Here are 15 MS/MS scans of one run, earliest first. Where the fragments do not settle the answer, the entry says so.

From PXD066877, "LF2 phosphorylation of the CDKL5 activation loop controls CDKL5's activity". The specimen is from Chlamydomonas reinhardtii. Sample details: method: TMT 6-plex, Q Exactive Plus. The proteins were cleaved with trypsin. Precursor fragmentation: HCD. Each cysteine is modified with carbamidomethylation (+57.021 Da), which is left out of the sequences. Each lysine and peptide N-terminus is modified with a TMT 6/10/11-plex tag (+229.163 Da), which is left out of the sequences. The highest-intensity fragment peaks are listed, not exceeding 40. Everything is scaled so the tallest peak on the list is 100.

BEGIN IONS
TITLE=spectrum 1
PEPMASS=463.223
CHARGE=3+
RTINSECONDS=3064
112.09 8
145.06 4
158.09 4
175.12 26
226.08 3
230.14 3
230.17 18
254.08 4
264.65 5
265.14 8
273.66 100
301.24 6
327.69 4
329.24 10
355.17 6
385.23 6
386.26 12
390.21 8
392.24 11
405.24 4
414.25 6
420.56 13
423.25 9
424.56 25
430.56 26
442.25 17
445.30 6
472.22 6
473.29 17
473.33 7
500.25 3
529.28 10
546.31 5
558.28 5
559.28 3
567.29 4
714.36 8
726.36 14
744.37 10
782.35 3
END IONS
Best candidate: VGSS[Phospho]SDSGARR
Reliability: 0.55
Also possible: VGSSS[Phospho]DSGARR, 0.40
Same sequence; the site is what is uncertain.
Labelled peaks, taking the likeliest candidate: 175.12 (y1), 230.14 (y4²⁺), 546.31 (y5), 273.66 (y5²⁺), 329.24 (b1), 386.26 (b2), 473.29 (b3), 158.09 (y1-NH3), 385.23 (y3-NH3), 442.25 (y4-NH3), 529.28 (y5-NH3), 264.65 (y5-H2O²⁺), 265.14 (y5-NH3²⁺), 744.37 (b6-H3PO4), 558.28 (b10-H3PO4²⁺), 301.24 (a1), 445.30 (a3), 430.56 (precursor-H3PO4³⁺), 145.06 (int GS), 112.09 (immonium R-NH3), 230.17 (intact tag)

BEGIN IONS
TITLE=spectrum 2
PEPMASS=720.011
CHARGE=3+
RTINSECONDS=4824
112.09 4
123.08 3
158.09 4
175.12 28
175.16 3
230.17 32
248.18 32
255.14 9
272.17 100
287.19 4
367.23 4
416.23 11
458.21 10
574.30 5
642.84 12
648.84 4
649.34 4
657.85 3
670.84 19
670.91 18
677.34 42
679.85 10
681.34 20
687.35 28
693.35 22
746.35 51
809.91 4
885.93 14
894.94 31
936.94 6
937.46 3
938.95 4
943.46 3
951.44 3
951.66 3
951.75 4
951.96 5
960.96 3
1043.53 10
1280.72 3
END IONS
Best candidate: GEGTGDGSGQGEKST[Phospho]PR
Reliability: 0.85
Also possible: another sequence or form, 0.15
Cleavages seen: 7 of 16
Labelled peaks: 175.12 (y1), 272.17 (y2), 287.19 (b1), 416.23 (b2), 574.30 (b4), 746.35 (b6), 809.91 (b13²⁺), 158.09 (y1-NH3), 255.14 (y2-NH3), 657.85 (y11-H3PO4²⁺), 894.94 (b15-H3PO4²⁺), 943.46 (b16-H3PO4²⁺), 687.35 (precursor-H3PO4³⁺), 112.09 (immonium R-NH3), 230.17 (intact tag)

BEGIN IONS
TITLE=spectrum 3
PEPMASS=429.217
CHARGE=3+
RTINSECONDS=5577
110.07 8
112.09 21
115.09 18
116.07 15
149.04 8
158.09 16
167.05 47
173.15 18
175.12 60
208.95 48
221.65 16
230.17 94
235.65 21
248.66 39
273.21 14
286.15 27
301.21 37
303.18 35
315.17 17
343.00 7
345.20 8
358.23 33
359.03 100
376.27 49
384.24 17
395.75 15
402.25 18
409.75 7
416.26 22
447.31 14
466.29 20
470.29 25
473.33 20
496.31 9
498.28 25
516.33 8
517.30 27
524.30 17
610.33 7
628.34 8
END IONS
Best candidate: ATS[Phospho]AETIQR
Reliability: 0.90
Also possible: AT[Phospho]SAETIQR, 0.05
Same sequence; the site is what is uncertain.
Cleavages seen: 6 of 8
Labelled peaks, taking the likeliest candidate: 175.12 (y1), 303.18 (y2), 416.26 (y3), 517.30 (y4), 301.21 (b1), 402.25 (b2), 158.09 (y1-NH3), 286.15 (y2-NH3), 628.34 (y5-H2O), 315.17 (y5-NH3²⁺), 384.24 (b2-H2O), 273.21 (a1), 112.09 (immonium R-NH3), 230.17 (intact tag)

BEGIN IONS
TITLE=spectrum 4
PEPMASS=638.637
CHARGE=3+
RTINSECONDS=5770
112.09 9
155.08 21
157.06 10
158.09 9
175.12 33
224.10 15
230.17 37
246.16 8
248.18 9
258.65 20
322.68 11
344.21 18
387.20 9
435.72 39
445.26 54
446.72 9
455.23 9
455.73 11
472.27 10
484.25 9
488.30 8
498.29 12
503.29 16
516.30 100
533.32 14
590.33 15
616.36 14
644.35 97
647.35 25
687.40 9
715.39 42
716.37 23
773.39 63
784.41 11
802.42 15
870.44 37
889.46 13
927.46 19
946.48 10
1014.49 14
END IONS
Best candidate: NTAQASSGPGS[Phospho]GSGSLAR
Reliability: 0.99
Cleavages seen: 13 of 17
Labelled peaks: 175.12 (y1), 246.16 (y2), 503.29 (y5), 590.33 (y6), 647.35 (y7), 344.21 (b1), 445.26 (b2), 516.30 (b3), 644.35 (b4), 715.39 (b5), 802.42 (b6), 889.46 (b7), 946.48 (b8), 158.09 (y1-NH3), 716.37 (y8-H3PO4), 773.39 (y9-H3PO4), 387.20 (y9-H3PO4²⁺), 870.44 (y10-H3PO4), 435.72 (y10-H3PO4²⁺), 927.46 (y11-H3PO4), 1014.49 (y12-H3PO4), 498.29 (b3-H2O), 784.41 (b6-H2O), 488.30 (a3), 616.36 (a4), 687.40 (a5), 155.08 (int GP), 112.09 (immonium R-NH3), 230.17 (intact tag)

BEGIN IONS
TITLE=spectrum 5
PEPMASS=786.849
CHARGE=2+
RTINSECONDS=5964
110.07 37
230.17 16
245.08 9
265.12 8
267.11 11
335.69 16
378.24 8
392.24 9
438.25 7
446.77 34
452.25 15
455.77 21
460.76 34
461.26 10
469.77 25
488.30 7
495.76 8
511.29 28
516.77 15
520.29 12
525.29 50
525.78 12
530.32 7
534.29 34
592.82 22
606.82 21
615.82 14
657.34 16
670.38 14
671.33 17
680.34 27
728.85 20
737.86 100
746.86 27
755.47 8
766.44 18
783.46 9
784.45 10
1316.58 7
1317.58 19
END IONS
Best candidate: SGRAS[Phospho]LHEYED
Reliability: 0.85
Also possible: S[Phospho]GRASLHEYED, 0.10
Same sequence; the site is what is uncertain.
Cleavages seen: 1 of 10
Labelled peaks, taking the likeliest candidate: 530.32 (b3), 245.08 (y2-H2O), 670.38 (b5-H3PO4), 335.69 (b5-H3PO4²⁺), 783.46 (b6-H3PO4), 392.24 (b6-H3PO4²⁺), 460.76 (b7-H3PO4²⁺), 525.29 (b8-H3PO4²⁺), 606.82 (b9-H3PO4²⁺), 671.33 (b10-H3PO4²⁺), 737.86 (precursor-H3PO4²⁺), 267.11 (int HE), 110.07 (immonium H), 230.17 (intact tag)

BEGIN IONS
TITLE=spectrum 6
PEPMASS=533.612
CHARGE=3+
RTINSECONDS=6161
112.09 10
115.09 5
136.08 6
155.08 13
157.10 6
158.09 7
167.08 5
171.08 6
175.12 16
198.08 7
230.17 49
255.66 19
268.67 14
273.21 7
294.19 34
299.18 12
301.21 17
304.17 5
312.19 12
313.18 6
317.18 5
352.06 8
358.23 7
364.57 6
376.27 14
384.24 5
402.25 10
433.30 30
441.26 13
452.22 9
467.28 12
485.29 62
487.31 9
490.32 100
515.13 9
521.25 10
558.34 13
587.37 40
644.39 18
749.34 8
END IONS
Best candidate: ATT[Phospho]PSSTGPGGK
Reliability: 0.90
Cleavages seen: 7 of 11
Labelled peaks: 376.27 (y1), 433.30 (y2), 490.32 (y3), 587.37 (y4), 294.19 (y4²⁺), 644.39 (y5), 301.21 (b1), 402.25 (b2), 384.24 (b2-H2O), 485.29 (b3-H3PO4), 749.34 (b5-H2O), 273.21 (a1), 155.08 (int GP), 230.17 (intact tag)

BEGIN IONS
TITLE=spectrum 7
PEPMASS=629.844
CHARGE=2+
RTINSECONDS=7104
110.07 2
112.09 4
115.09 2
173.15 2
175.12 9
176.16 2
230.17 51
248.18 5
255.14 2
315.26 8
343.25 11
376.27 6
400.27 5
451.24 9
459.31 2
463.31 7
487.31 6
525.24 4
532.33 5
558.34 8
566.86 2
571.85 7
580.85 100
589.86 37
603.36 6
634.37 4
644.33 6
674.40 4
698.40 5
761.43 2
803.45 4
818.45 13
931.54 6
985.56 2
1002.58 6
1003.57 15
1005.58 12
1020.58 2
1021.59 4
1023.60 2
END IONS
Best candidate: LGSAAS[Phospho]SK
Reliability: 0.99
Cleavages seen: 6 of 7
Labelled peaks: 376.27 (y1), 463.31 (y2), 343.25 (b1), 400.27 (b2), 487.31 (b3), 558.34 (b4), 532.33 (y3-H3PO4), 603.36 (y4-H3PO4), 674.40 (y5-H3PO4), 761.43 (y6-H3PO4), 818.45 (y7-H3PO4), 698.40 (b6-H3PO4), 315.26 (a1), 459.31 (a3), 580.85 (precursor-H3PO4²⁺), 230.17 (intact tag)

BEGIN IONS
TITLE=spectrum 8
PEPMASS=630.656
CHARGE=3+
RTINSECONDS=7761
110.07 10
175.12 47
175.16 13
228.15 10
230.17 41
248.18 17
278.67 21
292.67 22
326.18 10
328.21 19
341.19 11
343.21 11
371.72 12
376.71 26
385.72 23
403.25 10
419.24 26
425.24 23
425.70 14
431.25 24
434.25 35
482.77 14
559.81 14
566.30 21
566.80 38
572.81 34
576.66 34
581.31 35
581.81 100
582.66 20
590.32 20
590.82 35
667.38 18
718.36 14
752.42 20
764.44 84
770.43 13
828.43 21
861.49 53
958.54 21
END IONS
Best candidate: S[Phospho]REVSPPPGLAM[Oxidation]PAR
Reliability: 0.60
Also possible: SREVS[Phospho]PPPGLAM[Oxidation]PAR, 0.35
Same sequence; the site is what is uncertain.
Labelled peaks, taking the likeliest candidate: 175.12 (y1), 343.21 (y3), 828.43 (y8), 326.18 (y3-NH3), 667.38 (y7-CH4SO), 764.44 (y8-CH4SO), 861.49 (y9-CH4SO), 958.54 (y10-CH4SO), 228.15 (b2-H3PO4²⁺), 292.67 (b3-H3PO4²⁺), 770.43 (b5-H3PO4), 385.72 (b5-H3PO4²⁺), 425.70 (b5-H2O²⁺), 434.25 (b6-H3PO4²⁺), 482.77 (b7-H3PO4²⁺), 559.81 (b9-H3PO4²⁺), 230.17 (intact tag)

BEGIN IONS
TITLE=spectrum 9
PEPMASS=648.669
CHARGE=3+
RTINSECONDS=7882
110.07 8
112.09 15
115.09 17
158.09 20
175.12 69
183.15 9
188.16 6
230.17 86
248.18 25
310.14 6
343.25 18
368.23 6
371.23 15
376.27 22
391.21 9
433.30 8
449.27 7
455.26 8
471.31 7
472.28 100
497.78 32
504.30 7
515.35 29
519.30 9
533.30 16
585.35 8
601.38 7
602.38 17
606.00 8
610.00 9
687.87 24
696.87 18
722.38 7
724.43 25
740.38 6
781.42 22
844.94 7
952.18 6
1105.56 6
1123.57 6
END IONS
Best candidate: LQGGRPSS[Phospho]APPDSPIR
Reliability: 0.75
Also possible: LQGGRPS[Phospho]SAPPDSPIR, 0.25
Same sequence; the site is what is uncertain.
Labelled peaks, taking the likeliest candidate: 175.12 (y1), 472.28 (y4), 781.42 (y7), 391.21 (y7²⁺), 343.25 (b1), 471.31 (b2), 585.35 (b4), 371.23 (b5²⁺), 158.09 (y1-NH3), 368.23 (y3-NH3), 455.26 (y4-NH3), 1105.56 (y11-H3PO4), 724.43 (b5-NH3), 497.78 (b8-H3PO4²⁺), 533.30 (b9-H3PO4²⁺), 687.87 (b12-H3PO4²⁺), 310.14 (int PPD), 112.09 (immonium R-NH3), 230.17 (intact tag)

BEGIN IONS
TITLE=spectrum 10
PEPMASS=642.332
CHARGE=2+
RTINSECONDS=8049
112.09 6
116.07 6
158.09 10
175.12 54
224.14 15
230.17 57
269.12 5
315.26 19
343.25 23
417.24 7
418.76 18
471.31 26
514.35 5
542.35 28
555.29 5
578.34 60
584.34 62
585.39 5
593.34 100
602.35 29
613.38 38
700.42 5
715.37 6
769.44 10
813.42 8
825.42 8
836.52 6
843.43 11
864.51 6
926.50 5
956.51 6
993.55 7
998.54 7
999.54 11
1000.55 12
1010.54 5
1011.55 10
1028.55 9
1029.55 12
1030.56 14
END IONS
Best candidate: LQAASS[Phospho]LER
Reliability: 0.98
Cleavages seen: 7 of 8
Labelled peaks: 175.12 (y1), 417.24 (y3), 343.25 (b1), 471.31 (b2), 542.35 (b3), 613.38 (b4), 700.42 (b5), 158.09 (y1-NH3), 715.37 (y7-H3PO4), 843.43 (y8-H3PO4), 769.44 (b6-H3PO4), 315.26 (a1), 514.35 (a3), 585.39 (a4), 593.34 (precursor-H3PO4²⁺), 112.09 (immonium R-NH3), 230.17 (intact tag)

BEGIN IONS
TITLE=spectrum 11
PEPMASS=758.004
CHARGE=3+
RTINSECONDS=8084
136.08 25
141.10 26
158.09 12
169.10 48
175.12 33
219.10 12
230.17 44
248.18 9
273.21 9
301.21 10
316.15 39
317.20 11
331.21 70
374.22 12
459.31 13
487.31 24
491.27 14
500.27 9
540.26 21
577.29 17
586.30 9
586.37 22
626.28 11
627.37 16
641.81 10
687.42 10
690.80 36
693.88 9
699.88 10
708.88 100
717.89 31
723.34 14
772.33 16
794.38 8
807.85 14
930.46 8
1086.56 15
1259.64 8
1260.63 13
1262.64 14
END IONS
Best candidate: AS[Phospho]RTAPADGDEYAAAEAPAE
Reliability: 0.50
Also possible: ASRT[Phospho]APADGDEYAAAEAPAE, 0.45
Same sequence; the site is what is uncertain.
Labelled peaks, taking the likeliest candidate: 219.10 (y2), 316.15 (y3), 301.21 (b1), 540.26 (b8²⁺), 626.28 (b10²⁺), 690.80 (b11²⁺), 772.33 (b12²⁺), 807.85 (b13²⁺), 627.37 (b4-H3PO4), 491.27 (b8-H3PO4²⁺), 577.29 (b10-H3PO4²⁺), 641.81 (b11-H3PO4²⁺), 723.34 (b12-H3PO4²⁺), 794.38 (b14-H3PO4²⁺), 273.21 (a1), 136.08 (immonium Y), 230.17 (intact tag)

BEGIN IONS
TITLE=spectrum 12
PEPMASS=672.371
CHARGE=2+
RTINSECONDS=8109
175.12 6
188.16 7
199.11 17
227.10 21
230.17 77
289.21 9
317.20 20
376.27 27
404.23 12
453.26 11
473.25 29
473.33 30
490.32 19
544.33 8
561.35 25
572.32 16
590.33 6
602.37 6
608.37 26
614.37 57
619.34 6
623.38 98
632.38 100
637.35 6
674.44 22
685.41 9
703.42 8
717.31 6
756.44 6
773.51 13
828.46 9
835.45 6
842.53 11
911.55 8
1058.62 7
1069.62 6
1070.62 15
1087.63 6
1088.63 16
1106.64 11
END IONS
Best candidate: SSS[Phospho]VLANK
Reliability: 0.98
Cleavages seen: 7 of 7
Labelled peaks: 376.27 (y1), 490.32 (y2), 561.35 (y3), 674.44 (y4), 773.51 (y5), 317.20 (b1), 404.23 (b2), 544.33 (y3-NH3), 842.53 (y6-H3PO4), 473.25 (b3-H3PO4), 572.32 (b4-H3PO4), 685.41 (b5-H3PO4), 756.44 (b6-H3PO4), 289.21 (a1), 623.38 (precursor-H3PO4²⁺), 230.17 (intact tag)

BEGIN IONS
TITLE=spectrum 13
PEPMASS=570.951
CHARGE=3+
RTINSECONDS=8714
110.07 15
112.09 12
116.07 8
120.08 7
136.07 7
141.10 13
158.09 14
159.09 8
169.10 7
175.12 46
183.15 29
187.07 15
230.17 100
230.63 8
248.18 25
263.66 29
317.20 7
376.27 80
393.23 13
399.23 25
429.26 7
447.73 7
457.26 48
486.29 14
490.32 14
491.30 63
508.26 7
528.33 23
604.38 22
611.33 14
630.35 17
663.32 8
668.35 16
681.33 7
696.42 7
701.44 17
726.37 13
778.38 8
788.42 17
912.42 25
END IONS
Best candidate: AAGGGGGS[Phospho]VSAAEAAIR
Reliability: 0.90
Cleavages seen: 5 of 16
Labelled peaks: 175.12 (y1), 630.35 (y6), 788.42 (y8), 429.26 (b3), 486.29 (b4), 158.09 (y1-NH3), 726.37 (b8-H3PO4), 112.09 (immonium R-NH3), 230.17 (intact tag)

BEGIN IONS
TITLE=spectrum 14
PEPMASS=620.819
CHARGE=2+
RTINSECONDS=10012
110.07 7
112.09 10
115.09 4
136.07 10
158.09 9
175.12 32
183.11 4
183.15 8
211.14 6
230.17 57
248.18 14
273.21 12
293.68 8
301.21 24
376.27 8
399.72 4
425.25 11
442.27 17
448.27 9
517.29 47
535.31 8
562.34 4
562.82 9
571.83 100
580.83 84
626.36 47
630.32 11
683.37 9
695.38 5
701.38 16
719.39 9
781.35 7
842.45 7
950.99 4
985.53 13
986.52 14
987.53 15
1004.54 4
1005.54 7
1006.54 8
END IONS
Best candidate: AFS[Phospho]PSPLGR
Reliability: 0.98
Cleavages seen: 5 of 8
Labelled peaks: 175.12 (y1), 442.27 (y4), 626.36 (y6), 301.21 (b1), 448.27 (b2), 158.09 (y1-NH3), 425.25 (y4-NH3), 695.38 (y7-H3PO4), 842.45 (y8-H3PO4), 517.29 (b3-H3PO4), 701.38 (b5-H3PO4), 781.35 (b5-H2O), 273.21 (a1), 571.83 (precursor-H3PO4²⁺), 183.15 (int PL-CO), 211.14 (int PL), 112.09 (immonium R-NH3), 230.17 (intact tag)

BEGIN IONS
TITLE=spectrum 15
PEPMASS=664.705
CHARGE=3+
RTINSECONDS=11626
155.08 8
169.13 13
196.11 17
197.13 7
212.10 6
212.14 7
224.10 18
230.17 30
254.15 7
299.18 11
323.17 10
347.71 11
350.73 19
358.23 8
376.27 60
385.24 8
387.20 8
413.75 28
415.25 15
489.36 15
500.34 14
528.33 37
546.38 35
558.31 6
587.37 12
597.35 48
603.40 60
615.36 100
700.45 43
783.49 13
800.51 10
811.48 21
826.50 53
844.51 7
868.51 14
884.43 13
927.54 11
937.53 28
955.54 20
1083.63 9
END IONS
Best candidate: GAGLSPVGSIGS[Phospho]PGGLK
Reliability: 0.99
Cleavages seen: 12 of 16
Labelled peaks: 376.27 (y1), 489.36 (y2), 546.38 (y3), 603.40 (y4), 700.45 (y5), 350.73 (y5²⁺), 358.23 (b2), 415.25 (b3), 528.33 (b4), 615.36 (b5), 811.48 (b7), 868.51 (b8), 955.54 (b9), 385.24 (y6-H3PO4²⁺), 826.50 (y7-H3PO4), 413.75 (y7-H3PO4²⁺), 1083.63 (y10-H3PO4), 597.35 (b5-H2O), 937.53 (b9-H2O), 500.34 (a4), 587.37 (a5), 783.49 (a7), 927.54 (a9), 155.08 (int PG), 169.13 (int PV-CO), 197.13 (int PV), 212.10 (int PGG), 254.15 (int PVG), 230.17 (intact tag)